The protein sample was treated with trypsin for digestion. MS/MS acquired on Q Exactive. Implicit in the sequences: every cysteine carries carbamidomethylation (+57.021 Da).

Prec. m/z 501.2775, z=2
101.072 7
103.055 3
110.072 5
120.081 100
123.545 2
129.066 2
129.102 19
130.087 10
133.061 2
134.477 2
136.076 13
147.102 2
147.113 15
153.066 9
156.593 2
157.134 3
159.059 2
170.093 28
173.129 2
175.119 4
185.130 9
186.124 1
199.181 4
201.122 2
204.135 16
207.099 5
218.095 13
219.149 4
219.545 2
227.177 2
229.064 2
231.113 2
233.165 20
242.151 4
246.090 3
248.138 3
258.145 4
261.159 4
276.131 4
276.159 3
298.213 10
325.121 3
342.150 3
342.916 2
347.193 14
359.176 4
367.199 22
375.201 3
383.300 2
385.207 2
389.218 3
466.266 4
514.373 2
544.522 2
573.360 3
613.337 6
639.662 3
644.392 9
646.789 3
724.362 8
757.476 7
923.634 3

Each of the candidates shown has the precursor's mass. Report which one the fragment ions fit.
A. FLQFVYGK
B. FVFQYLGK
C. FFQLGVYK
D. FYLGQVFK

Candidate A: FLQFVYGK.

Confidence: 0.99
Fragment assignments: 120.081 is F immonium | 367.199 is y3 | 233.165 is a2 | 129.102 is y1-H2O | 204.135 is y2 | 147.113 is y1 | 136.076 is Y immonium | 130.087 is y1-NH3 | 724.362 is y6-NH3 | 101.072 is Q immonium | 613.337 is y5 | 466.266 is y4 | 261.159 is b2 | 242.151 is int(LQ) | 375.201 is int(QFV) | 389.218 is b3 | 186.124 is y2-H2O